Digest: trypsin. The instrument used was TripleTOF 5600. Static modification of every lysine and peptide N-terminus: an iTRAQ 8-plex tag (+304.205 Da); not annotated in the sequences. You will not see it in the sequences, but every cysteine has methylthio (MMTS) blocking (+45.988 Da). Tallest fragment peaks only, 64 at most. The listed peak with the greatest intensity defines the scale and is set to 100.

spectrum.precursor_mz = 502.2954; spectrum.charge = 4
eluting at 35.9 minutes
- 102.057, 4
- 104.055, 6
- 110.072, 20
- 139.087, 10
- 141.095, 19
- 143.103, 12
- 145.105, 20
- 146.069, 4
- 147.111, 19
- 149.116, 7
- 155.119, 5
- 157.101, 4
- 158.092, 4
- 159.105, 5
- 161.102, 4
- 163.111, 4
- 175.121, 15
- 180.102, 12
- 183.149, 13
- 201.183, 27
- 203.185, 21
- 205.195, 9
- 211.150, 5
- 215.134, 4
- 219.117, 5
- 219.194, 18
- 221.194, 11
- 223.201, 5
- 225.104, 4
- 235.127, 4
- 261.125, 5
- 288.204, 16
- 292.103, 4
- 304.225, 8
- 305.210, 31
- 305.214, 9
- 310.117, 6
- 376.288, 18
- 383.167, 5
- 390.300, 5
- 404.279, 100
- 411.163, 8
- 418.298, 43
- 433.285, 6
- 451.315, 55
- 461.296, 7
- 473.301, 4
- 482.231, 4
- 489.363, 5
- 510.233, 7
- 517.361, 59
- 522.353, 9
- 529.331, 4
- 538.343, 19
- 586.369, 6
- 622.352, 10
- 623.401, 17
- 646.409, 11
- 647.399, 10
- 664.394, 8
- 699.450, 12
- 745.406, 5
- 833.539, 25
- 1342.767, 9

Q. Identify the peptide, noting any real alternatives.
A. VIM[Oxidation]VTGDHPITAK, firm, 99%

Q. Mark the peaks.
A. 451.315 (y1) | 522.353 (y2) | 623.401 (y3) | 833.539 (y5) | 622.352 (y9++) | 1342.767 (y10) | 745.406 (y11++) | 404.279 (b1) | 517.361 (b2) | 664.394 (b3) | 376.288 (a1) | 489.363 (a2) | 261.125 (IM[Oxidation] internal) | 411.163 (TGDH internal) | 104.055 (immonium M) | 110.072 (immonium H) | 305.210 (cleaved tag)